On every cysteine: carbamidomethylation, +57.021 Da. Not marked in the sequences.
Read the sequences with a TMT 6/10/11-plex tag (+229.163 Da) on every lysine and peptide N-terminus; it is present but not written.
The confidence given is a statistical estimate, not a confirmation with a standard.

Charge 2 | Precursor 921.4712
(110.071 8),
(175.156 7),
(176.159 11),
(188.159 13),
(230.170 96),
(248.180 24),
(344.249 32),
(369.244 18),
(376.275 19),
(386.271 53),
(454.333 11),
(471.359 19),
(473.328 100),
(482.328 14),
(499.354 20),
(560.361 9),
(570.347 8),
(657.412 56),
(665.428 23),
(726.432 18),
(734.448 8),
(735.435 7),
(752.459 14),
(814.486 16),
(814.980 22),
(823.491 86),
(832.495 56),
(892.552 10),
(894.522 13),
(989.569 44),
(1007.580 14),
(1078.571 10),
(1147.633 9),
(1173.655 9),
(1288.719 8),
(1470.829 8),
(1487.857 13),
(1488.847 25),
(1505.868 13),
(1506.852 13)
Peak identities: 473.328 -> y2, 230.170 -> intact tag, 657.412 -> y4, 386.271 -> b1, 665.428 -> b4-H2O, 499.354 -> b2, 471.359 -> a2, 376.275 -> y1, 726.432 -> y5-H3PO4, 752.459 -> b5-H3PO4, 482.328 -> b2-NH3, 894.522 -> y7-H3PO4, 560.361 -> y3
Candidates:
- RLPSS[Phospho]PAS[Phospho]PSPK (confidence 60%)
- RLPS[Phospho]SPAS[Phospho]PSPK (confidence 35%)
The doubt is over which residue is modified.
Protein: Band 4.1-like protein 1 (EPB41L1, Q9H4G0) | Location: 537-548 | Taxon: Homo sapiens | Neutral mass: 1840.928 Da

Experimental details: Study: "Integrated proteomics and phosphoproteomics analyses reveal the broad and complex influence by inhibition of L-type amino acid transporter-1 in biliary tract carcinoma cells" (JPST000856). Source species: Homo sapiens. Conditions of this sample: strain: KKU-100; material: biliary tract cancer cells; extract: IMAC phosphopeptide enrichment. Digestion protease: trypsin. The measurements were made on Q Exactive.